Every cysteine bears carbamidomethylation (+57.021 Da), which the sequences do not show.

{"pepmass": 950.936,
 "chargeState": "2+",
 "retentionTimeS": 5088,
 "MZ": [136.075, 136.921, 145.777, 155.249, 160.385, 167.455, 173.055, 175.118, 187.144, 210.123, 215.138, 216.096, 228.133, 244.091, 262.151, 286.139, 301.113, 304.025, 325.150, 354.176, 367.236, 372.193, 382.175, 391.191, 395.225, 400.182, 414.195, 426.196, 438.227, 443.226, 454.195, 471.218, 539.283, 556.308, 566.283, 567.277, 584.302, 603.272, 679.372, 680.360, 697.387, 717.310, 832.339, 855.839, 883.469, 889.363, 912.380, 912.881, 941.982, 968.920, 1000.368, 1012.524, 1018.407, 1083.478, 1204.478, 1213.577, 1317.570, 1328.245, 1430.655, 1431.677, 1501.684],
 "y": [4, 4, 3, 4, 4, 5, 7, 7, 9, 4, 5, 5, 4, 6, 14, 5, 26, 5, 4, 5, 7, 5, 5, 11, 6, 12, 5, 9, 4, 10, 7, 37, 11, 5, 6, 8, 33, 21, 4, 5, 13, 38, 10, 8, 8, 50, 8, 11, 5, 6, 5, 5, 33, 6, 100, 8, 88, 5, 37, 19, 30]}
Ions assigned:
* 175.118 = y1
* 262.151 = y2
* 391.191 = y3
* 603.272 = y5
* 717.310 = y6
* 832.339 = y7
* 889.363 = y8
* 1018.407 = y9
* 1204.478 = y10
* 1317.570 = y11
* 1430.655 = y12
* 1501.684 = y13
* 173.055 = b2
* 301.113 = b3
* 400.182 = b4
* 471.218 = b5
* 584.302 = b6
* 697.387 = b7
* 883.469 = b8
* 382.175 = b4-H2O
* 454.195 = b5-NH3
* 566.283 = b6-H2O
* 567.277 = b6-NH3
* 679.372 = b7-H2O
* 680.360 = b7-NH3
* 443.226 = a5
* 556.308 = a6
* 216.096 = int. DQ-CO
* 228.133 = int. QV
* 244.091 = int. DQ
* 414.195 = int. DQVA
Proposed sequence: GDQVAIIWEGDNPDESR
Certainty: 99%
PTMs: none
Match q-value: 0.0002
Protein: Acetyl-coenzyme A synthetase (acs, A0A9E4PXU1)
Observed mass: 1899.857 Da
Residues the ladder does not order: G1-D2, P13-D14

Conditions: Sample conditions: organism: Loripes orbiculatus with symbionts (Candidatus Thiodiazotropha taylori, Shewanella sp.); material: gill tissue; setting: intertidal seagrass sediment. Peptides were produced with trypsin as the protease. The instrument in this experiment was Q Exactive HF; ions were fragmented by HCD.